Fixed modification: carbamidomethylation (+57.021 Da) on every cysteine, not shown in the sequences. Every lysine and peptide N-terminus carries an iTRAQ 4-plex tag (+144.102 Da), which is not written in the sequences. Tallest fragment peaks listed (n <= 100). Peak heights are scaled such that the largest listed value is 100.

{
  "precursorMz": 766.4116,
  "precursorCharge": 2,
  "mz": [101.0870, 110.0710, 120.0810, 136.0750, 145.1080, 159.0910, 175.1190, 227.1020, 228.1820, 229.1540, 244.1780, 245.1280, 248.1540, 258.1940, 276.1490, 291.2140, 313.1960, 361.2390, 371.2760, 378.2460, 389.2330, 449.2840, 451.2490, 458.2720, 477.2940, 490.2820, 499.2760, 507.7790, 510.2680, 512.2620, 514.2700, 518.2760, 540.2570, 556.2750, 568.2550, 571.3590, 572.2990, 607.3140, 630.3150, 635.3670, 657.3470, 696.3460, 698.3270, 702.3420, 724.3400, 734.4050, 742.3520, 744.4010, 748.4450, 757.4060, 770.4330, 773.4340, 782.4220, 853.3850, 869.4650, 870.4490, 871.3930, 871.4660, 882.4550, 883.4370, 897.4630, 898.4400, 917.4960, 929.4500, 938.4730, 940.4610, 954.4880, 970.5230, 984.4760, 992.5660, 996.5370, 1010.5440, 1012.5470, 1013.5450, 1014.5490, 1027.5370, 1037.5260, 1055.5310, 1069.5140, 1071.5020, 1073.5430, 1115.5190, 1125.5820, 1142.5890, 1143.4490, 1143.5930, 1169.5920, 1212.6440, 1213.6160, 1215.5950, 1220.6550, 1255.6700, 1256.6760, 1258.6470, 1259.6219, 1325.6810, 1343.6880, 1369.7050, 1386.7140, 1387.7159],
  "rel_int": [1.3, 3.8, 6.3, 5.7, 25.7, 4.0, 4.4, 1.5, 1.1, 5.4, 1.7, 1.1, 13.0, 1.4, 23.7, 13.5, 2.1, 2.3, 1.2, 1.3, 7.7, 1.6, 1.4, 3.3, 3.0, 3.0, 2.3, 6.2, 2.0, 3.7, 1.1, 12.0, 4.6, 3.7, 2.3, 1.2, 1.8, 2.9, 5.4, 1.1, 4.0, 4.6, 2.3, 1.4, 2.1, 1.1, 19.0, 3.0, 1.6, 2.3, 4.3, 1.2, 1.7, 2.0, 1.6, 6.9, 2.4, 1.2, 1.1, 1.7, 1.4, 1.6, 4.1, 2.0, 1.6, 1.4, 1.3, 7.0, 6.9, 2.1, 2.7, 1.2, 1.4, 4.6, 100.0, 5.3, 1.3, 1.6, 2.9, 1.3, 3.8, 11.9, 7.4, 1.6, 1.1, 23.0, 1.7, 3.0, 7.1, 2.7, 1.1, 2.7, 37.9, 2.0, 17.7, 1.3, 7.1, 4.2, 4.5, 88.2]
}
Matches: not identified
Observed mass: 1530.809 Da

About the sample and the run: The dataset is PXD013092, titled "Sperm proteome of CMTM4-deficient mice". The sample material stems from Mus musculus. Sample details: material: sperm; itraq mix: Cmtm4 knockout and wild type. The sample was digested using trypsin. Recorded on Q Exactive.